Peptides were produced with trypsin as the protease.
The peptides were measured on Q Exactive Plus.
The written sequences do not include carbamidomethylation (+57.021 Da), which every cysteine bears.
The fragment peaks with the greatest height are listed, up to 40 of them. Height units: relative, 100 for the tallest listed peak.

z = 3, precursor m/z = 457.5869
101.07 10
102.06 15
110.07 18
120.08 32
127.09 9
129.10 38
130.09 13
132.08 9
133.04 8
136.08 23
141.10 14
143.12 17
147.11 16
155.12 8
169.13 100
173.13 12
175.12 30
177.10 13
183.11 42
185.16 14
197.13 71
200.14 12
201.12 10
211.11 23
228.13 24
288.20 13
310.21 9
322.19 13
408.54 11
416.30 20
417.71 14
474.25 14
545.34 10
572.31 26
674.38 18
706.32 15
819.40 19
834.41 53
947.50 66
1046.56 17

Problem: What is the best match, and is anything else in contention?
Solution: INPVICEEIRK
Posterior probability: 99%
Next best: none

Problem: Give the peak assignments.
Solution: 102.06 is Imm-E, 129.10 is y1-18, 130.09 is y1-17, 133.04 is Imm-C(cam), 147.11 is y1, 200.14 is a2, 211.11 is b2-17, 228.13 is b2, 310.21 is int. PVI, 416.30 is y3, 417.71 is y6^2, 474.25 is y7^2, 545.34 is y4, 572.31 is y9^2, 674.38 is y5, 834.41 is y6, 947.50 is y7, 1046.56 is y8

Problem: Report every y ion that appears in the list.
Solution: y1, y3, y4, y5, y6, y7, y8 and y9.

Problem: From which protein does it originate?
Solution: FAD-binding domain-containing protein (PTTT1_LOCUS11460, A0A8J9S2H2), residues 161 to 171.

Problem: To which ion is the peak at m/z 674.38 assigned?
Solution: At m/z 674.38: y5, corresponding to the last 5 residues (EEIRK), charge 1+.

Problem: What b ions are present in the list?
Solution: b2.